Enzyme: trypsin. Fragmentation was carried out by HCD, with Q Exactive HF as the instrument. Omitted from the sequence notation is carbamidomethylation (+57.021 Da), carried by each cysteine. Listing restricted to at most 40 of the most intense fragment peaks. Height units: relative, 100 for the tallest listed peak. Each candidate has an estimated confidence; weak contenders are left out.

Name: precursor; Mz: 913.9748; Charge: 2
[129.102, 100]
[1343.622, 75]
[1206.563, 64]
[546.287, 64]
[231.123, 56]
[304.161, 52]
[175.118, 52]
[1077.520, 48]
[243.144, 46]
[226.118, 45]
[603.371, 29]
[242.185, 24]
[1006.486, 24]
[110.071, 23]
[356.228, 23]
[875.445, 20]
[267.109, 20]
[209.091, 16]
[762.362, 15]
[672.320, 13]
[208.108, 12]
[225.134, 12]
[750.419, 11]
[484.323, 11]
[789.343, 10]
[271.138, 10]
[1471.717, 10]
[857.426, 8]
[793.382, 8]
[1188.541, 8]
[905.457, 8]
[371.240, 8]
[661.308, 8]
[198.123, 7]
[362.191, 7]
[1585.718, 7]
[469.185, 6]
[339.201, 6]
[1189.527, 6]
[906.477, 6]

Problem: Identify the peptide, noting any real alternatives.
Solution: LKNKHEAMITDLEER, probability 99%

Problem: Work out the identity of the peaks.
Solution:
  1343.622 y11
  1206.563 y10
  546.287 y4
  304.161 y2
  175.118 y1
  1077.520 y9
  243.144 internal KN
  603.371 b5-H2O
  242.185 b2
  1006.486 y8
  110.071 Imm-H
  356.228 b3
  875.445 y7
  267.109 internal HE
  762.362 y6
  672.320 y11^2
  750.419 b6
  484.323 b4
  1471.717 y12
  857.426 y14^2
  793.382 y13^2
  905.457 p-NH3^2
  371.240 internal KNK
  661.308 y5
  469.185 internal HEAM
  339.201 b3-NH3
  1189.527 y10-NH3

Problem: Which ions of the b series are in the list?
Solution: b2, b3, b4 and b6.

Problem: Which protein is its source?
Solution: Myosin-9 (Myh9, Q8VDD5), residues 1021 to 1035.